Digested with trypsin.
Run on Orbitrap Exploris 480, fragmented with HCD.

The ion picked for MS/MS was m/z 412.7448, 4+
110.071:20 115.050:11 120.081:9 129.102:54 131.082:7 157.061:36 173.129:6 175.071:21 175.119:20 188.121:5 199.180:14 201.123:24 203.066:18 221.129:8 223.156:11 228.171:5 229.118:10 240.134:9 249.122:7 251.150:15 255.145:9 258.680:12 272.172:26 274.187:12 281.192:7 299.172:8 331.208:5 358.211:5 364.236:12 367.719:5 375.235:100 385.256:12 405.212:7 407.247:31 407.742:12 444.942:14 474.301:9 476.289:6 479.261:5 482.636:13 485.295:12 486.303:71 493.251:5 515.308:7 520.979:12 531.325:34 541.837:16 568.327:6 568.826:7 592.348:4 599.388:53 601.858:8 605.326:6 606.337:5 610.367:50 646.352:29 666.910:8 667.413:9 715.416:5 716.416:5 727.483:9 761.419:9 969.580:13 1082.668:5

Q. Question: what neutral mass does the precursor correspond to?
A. It is 1646.950 Da, since (m/z − 1.00728) × 4 gives that value.

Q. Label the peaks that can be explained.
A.
175.119,y1 +R
272.172,y2 +P
385.256,y3 +I
486.303,y4 +T
599.388,y5 +L
727.483,y6 +K
969.580,y8 +NQ
485.295,y8++
1082.668,y9 +I
541.837,y9++
610.367,y10++ +H
407.247,y10+++
666.910,y11++ +I
444.942,y11+++
482.636,y12+++ +L
520.979,y13+++ +D
203.066,b2 +SD
255.145,y2-NH3
476.289,y8-H2O++
601.858,y10-NH3++
175.071,a2
201.123,DL-CO internal
223.156,IH-CO internal
229.118,DL internal
251.150,IH internal
364.236,LIH internal
479.261,DLIH internal
493.251,HINQ internal
110.071,Imm-H
667.413,y11++ M+1

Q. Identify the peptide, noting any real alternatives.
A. SDLIHINQKLTIPR
Match confidence: 0.99
Close rivals: none
Looks chimeric with: VKTFLDGVTVR [z=3] - b2 228.171, y2 274.187, y3 375.235, y4 474.301, y5 531.325, y6 646.352, b7 761.419